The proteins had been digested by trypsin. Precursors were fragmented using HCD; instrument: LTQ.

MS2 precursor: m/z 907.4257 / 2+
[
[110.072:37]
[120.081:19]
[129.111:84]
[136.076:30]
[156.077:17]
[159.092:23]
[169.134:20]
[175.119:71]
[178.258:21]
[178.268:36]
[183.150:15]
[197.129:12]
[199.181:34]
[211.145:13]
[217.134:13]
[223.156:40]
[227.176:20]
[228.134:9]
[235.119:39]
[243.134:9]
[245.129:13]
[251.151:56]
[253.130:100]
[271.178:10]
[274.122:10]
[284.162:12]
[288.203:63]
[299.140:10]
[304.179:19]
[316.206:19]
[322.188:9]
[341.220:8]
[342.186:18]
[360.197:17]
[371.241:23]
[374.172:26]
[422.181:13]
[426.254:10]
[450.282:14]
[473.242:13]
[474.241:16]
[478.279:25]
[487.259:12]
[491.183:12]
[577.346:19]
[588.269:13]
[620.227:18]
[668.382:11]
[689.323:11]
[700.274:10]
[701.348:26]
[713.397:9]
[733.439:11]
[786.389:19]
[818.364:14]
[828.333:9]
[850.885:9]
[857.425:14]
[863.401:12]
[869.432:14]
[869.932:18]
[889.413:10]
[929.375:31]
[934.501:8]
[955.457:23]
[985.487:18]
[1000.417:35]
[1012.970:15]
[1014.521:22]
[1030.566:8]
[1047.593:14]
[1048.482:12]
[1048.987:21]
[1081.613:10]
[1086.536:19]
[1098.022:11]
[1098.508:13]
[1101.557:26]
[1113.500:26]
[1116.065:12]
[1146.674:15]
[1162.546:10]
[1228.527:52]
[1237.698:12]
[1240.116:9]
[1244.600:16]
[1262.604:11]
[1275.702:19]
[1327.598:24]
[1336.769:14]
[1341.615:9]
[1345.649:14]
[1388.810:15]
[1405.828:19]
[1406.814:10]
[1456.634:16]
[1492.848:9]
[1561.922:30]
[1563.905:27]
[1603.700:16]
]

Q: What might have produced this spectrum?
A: IPFEVDLATQYDC[Carbamidomethyl]SR
Confidence: almost certain, 99%

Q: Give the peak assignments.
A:
mz,ion
120.081,imm F
136.076,imm Y
175.119,y1
183.150,a2
211.145,b2
374.172,internal PFE
422.181,y3
473.242,internal PFEV
487.259,b4
588.269,internal PFEVD
700.274,y5
701.348,b6
828.333,y6
850.885,y14(2+)
929.375,y7
1000.417,y8
1113.500,y9
1228.527,y10
1327.598,y11
1456.634,y12
1603.700,y13

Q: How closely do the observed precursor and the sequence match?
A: Compared with the calculated m/z (907.4249), the error amounts to +0.9 ppm.